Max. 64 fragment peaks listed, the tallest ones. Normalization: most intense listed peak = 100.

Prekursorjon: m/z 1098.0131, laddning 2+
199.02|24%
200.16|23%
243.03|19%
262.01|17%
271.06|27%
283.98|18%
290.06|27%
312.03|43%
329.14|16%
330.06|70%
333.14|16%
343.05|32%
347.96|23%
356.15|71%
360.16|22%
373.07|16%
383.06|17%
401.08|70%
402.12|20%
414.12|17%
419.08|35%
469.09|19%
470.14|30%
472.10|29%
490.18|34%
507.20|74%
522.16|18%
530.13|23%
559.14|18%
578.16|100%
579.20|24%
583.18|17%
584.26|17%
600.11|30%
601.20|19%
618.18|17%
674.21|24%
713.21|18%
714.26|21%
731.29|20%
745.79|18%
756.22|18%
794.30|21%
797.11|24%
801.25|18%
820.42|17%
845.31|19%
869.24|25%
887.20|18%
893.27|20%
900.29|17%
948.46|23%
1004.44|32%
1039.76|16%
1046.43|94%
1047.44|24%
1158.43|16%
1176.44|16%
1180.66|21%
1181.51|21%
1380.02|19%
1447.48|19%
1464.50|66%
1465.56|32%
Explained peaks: 360.16 -> y3, 507.20 -> y4, 578.16 -> y5, 820.42 -> y7, 1046.43 -> y9, 1464.50 -> y13, 347.96 -> b3, 419.08 -> b4, 490.18 -> b5, 618.18 -> b6, 731.29 -> b7, 674.21 -> y6-NH3, 1158.43 -> y10-NH3, 1447.48 -> y13-NH3, 199.02 -> b2-H2O, 330.06 -> b3-H2O, 401.08 -> b4-H2O, 472.10 -> b5-H2O, 600.11 -> b6-H2O, 713.21 -> b7-H2O, 714.26 -> b7-NH3, 801.25 -> b8-NH3, 887.20 -> b9-H2O, 402.12 -> b4-H2O M+1, 579.20 -> y5 M+1, 1047.44 -> y9 M+1, 1465.56 -> y13 M+1
Assignment: ESMAAQISSDEPEEIAFNVK
Confidence in the match: near certain, 99%
Could also be: nothing close
Modified residues: none | Elemental formula: C93H147N23O36S | Precursor mass error: +0.8 ppm | Share of listed intensity explained: 54% | Bond coverage: 10 of 19 | Taxon: Trichodesmium erythraeum | Measured neutral mass: 2194.012 Da

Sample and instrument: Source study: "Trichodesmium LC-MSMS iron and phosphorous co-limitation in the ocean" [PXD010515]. Taxon: Trichodesmium erythraeum IMS101. The protein sample was treated with trypsin for digestion. Source instrument: Orbitrap Fusion. Fragment masses are of low resolution, good to about 0.5 m/z.